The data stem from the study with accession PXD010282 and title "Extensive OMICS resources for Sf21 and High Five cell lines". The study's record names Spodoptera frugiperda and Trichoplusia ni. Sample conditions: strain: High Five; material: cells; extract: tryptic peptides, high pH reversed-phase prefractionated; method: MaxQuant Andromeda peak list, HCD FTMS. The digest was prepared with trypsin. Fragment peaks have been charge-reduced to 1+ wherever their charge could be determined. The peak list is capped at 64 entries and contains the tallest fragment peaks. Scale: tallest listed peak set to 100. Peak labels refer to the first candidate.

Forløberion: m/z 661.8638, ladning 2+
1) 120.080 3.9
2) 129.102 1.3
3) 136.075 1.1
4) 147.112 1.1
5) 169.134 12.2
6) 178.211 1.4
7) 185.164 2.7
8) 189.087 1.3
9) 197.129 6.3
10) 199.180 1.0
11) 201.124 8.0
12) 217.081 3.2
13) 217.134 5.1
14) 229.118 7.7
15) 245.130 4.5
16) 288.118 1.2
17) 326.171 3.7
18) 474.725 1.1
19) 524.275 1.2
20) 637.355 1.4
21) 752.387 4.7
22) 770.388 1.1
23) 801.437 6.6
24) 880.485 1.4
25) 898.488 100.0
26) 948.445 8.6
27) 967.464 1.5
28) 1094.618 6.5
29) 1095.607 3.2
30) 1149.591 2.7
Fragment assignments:
ion	m/z
y1-H2O	129.102
y1	147.112
int. PV-CO	169.134
int. PV	197.129
a2	201.124
b2	229.118
b3	326.171
int. PPTVE	524.275
int. PPTVEL	637.355
y7	801.437
y8-H2O	880.485
y8	898.488
y10	1094.618
Top candidate: VEPVPPTVELDK - 90%
Mods: none
Theoretical neutral mass: 1321.7129 Da
Precursor mass error: +0.1 ppm
Matched intensity: 76%
Bond coverage: 5 of 11
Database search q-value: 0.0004
Neutral mass: 1321.713 Da